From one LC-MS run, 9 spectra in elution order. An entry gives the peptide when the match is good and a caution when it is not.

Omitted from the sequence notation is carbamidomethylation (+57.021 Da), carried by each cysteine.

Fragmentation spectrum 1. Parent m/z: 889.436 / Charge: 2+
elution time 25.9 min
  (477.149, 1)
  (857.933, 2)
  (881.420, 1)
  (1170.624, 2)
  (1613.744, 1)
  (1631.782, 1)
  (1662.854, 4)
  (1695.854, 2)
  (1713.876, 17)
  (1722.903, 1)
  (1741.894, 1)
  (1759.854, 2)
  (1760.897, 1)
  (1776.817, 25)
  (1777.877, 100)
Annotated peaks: parent+ = 1777.877, y14+ = 1662.854, y10+ = 1170.624, b4-H2O+ = 477.149, b14+ = 1631.782, b14-H2O+ = 1613.744
Peptide candidates:
1. DM[Oxidation]MTISSKETLKSYK | 30%
2. DMM[Oxidation]TISSKETLKSYK | 30%

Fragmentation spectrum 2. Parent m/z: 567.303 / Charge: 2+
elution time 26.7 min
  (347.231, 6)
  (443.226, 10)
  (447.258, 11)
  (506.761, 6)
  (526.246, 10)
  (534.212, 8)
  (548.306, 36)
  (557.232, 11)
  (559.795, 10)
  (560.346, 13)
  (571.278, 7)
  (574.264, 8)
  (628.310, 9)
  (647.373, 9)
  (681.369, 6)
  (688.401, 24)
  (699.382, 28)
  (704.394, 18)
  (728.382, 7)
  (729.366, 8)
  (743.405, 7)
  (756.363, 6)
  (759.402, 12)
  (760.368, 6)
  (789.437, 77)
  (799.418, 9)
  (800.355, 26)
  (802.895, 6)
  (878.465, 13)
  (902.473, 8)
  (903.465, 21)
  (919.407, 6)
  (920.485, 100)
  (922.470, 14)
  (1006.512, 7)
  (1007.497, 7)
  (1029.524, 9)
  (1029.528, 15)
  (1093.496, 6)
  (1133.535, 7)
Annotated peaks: y8+ = 920.485, y7+ = 789.437, y6+ = 688.401, y8-NH3+ = 903.465, y5+ = 560.346, b5-NH3+ = 557.232, internal TQNV = 443.226, b5+ = 574.264, y8-H2O+ = 902.473, y3+ = 347.231
Peptide candidates:
1. NVMTQNVTVK | 99%
Species: Chryseobacterium nematophagum

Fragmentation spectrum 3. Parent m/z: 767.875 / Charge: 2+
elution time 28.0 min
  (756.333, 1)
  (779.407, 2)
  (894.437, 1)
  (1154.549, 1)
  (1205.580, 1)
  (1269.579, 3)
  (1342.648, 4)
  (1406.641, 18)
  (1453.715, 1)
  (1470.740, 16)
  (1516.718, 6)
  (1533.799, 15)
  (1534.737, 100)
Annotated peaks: parent+ = 1534.737, y11+ = 1406.641, y11-CH4SO+ = 1342.648, y10+ = 1269.579, y6+ = 779.407, y9+ = 1154.549, y10-CH4SO+ = 1205.580, b6+ = 756.333, y7+ = 894.437
Peptide candidates:
1. KHDLM[Oxidation]DFTIENR | 90%
Species: Chryseobacterium nematophagum

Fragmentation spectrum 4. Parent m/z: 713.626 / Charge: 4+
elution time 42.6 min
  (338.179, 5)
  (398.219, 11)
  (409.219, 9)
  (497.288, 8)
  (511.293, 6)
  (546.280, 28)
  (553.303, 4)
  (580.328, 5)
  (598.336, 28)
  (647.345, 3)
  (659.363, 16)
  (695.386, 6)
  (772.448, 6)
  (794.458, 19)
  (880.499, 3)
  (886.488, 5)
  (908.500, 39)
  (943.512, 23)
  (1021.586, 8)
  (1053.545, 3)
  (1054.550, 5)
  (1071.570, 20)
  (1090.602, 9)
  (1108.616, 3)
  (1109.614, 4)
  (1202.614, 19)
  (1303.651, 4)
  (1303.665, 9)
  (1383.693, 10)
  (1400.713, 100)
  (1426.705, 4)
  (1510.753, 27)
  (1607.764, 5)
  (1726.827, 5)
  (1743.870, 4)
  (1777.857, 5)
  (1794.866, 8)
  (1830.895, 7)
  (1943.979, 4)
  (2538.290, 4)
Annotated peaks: y12+ = 1400.713, b8+ = 908.500, b5+ = 598.336, y4+ = 546.280, y13-H2O+ = 1510.753, y8+ = 943.512, y9+ = 1071.570, b7+ = 794.458, y10+ = 1202.614, y5+ = 659.363, b3+ = 398.219, y12-NH3+ = 1383.693, y3+ = 409.219, b10-H2O+ = 1090.602, b9+ = 1021.586, b4+ = 497.288, y16+ = 1830.895, b6+ = 695.386, b9++ = 511.293, y6+ = 772.448, y9-NH3+ = 1054.550, b5-H2O+ = 580.328, y15-NH3+ = 1726.827, y7+ = 886.488, y2+ = 338.179, b10+ 13C = 1109.614, y15+ = 1743.870, y17+ = 1943.979, y11+ = 1303.651, a8+ = 880.499, b10+ = 1108.616
Peptide candidates:
1. FIHVTPVNLSTNQPTMQGNIIHAYR | 99%
Species: Chryseobacterium nematophagum

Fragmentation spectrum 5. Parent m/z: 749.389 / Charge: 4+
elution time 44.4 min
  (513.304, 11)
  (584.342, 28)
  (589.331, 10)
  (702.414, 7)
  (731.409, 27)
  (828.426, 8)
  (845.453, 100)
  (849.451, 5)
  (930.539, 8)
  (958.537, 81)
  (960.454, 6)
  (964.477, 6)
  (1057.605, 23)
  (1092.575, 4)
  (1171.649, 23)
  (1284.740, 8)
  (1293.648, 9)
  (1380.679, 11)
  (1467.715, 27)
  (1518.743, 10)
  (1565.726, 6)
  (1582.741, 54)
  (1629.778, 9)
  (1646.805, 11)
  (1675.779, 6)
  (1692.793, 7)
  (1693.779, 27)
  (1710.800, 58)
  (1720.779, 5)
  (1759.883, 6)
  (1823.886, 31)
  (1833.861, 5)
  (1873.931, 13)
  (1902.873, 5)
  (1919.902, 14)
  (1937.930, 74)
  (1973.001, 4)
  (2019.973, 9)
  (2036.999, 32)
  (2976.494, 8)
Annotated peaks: b8+ = 845.453, b9+ = 958.537, y17+ = 1937.930, y15+ = 1710.800, y14+ = 1582.741, y18+ = 2036.999, y16+ = 1823.886, b6+ = 584.342, b7+ = 731.409, y15-NH3+ = 1693.779, y13+ = 1467.715, b11+ = 1171.649, b10+ = 1057.605, y17-H2O+ = 1919.902, y17-CH4SO+ = 1873.931, b5+ = 513.304, y12+ = 1380.679, y15-CH4SO+ = 1646.805, y5+ = 589.331, y14-CH4SO+ = 1518.743, y11+ = 1293.648, y18-NH3+ = 2019.973, b8-NH3+ = 828.426, a9+ = 930.539, b12+ = 1284.740, y15-H2O+ = 1692.793, y6+ = 702.414, y14-NH3+ = 1565.726, y8+ = 964.477, y17-H2O++ = 960.454, y16-CH4SO+ = 1759.883, y7+ = 849.451, y18-CH4SO+ = 1973.001, y9+ = 1092.575
Peptide candidates:
1. KGDVLAFNIVNIQDSSSNKDM[Oxidation]ITNNLK | 99%
Species: Chryseobacterium nematophagum

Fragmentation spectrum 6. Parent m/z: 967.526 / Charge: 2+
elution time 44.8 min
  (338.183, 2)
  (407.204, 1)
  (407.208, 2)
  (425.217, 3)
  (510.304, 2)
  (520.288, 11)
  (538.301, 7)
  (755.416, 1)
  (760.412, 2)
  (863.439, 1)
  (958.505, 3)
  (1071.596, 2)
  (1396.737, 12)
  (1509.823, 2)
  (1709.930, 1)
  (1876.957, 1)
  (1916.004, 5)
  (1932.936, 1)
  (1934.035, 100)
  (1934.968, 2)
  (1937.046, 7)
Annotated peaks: parent+ = 1934.035, y13+ = 1396.737, b5-H2O+ = 520.288, b5+ = 538.301, b4+ = 425.217, parent-H2O++ = 958.505, y10+ = 1071.596, a5+ = 510.304, y14+ = 1509.823, y7+ = 760.412, b3+ = 338.183, y16+ = 1709.930, b8+ = 863.439, b4-H2O+ = 407.204, y14++ = 755.416
Peptide candidates:
1. SHLSIPNNPTLGGVLQMR | 90%
Species: Chryseobacterium nematophagum

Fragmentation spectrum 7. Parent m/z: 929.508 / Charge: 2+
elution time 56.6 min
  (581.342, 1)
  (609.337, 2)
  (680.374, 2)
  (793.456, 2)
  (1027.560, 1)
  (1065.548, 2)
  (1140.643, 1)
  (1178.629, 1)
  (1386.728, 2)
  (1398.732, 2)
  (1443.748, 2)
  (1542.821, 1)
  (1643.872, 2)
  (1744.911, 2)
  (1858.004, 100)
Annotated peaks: none made
Peptide candidates: unidentified
Some peaks fit a peptide that may have been co-isolated: ITTVGHAIAYIEEVVNK (2+), giving b6+ = 609.337, b7+ = 680.374, b8+ = 793.456, b10+ = 1027.560, b11+ = 1140.643, b13+ = 1398.732

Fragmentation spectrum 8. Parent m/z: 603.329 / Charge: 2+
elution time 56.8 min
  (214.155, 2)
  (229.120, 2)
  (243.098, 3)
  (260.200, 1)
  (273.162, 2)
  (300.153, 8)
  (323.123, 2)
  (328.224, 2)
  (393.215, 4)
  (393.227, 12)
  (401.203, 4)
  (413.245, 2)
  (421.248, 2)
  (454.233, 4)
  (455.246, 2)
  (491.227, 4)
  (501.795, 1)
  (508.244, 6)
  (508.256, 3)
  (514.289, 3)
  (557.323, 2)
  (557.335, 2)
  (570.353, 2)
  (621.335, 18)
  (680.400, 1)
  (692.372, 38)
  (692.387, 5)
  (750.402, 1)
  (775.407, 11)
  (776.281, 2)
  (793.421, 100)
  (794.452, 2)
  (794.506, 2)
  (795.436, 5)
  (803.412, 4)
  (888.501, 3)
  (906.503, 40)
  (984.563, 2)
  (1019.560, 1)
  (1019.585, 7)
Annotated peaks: none made
Peptide candidates: none found

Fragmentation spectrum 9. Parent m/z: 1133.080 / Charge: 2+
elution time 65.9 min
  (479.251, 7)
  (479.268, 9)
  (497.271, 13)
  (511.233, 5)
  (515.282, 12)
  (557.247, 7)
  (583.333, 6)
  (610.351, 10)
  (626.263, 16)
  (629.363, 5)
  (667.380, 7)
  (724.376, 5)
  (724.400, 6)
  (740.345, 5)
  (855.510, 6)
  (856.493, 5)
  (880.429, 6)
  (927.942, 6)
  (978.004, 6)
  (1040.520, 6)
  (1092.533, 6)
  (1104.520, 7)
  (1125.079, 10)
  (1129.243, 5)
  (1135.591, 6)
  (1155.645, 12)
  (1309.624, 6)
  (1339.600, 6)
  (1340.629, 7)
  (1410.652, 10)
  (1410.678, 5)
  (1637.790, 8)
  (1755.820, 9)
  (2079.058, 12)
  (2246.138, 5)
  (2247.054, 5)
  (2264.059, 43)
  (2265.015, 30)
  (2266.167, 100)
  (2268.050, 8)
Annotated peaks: y5+ = 626.263, b6-H2O+ = 497.271, y20+ = 2079.058, b6+ = 515.282, y12+ = 1410.652, b7-H2O+ = 610.351, y15+ = 1637.790, b8-H2O+ = 667.380, b10+ = 855.510, b9-H2O+ = 724.400, y11+ = 1339.600, y4+ = 511.233
Peptide candidates:
1. SVAGSLIGGIAETQELLDFCGK | 90%

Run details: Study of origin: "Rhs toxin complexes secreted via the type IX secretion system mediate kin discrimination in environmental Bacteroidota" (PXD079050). The sample originates from Chryseobacterium nematophagum. Digestion enzyme: trypsin. The peptides were measured on timsTOF HT.